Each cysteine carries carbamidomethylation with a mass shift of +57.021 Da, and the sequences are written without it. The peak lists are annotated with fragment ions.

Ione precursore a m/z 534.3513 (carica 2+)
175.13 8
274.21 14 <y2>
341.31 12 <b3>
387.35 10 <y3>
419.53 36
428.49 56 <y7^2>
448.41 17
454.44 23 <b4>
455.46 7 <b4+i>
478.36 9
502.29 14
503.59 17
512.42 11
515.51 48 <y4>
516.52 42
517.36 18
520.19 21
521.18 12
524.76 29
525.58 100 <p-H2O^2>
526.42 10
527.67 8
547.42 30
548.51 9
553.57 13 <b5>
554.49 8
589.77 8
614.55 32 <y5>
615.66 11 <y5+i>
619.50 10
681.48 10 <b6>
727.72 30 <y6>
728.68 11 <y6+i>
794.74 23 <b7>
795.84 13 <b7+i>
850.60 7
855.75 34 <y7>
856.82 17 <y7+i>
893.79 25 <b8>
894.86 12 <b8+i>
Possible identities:
  LVQLVQLVR, probability 0.99
Chemical formula: C49H90N14O12
Monoisotopic mass: 1066.6863 Da
Precursor mass error: +1.7 ppm
Backbone bonds with an ion: 7 of 8
Precursor neutral mass: 1066.688 Da
Residues whose order the peaks leave open: L1-V2

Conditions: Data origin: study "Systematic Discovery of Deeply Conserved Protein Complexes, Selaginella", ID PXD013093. organism=Selaginella moellendorffii. Conditions of this sample: run type: fraction series; material: green tissue; extract: native protein extract, size exclusion chromatography; fraction: SEC fraction 30. Enzyme used for proteolysis: trypsin. Instrument = Orbitrap Fusion Lumos. Expect fragment mass errors of up to 0.5 m/z.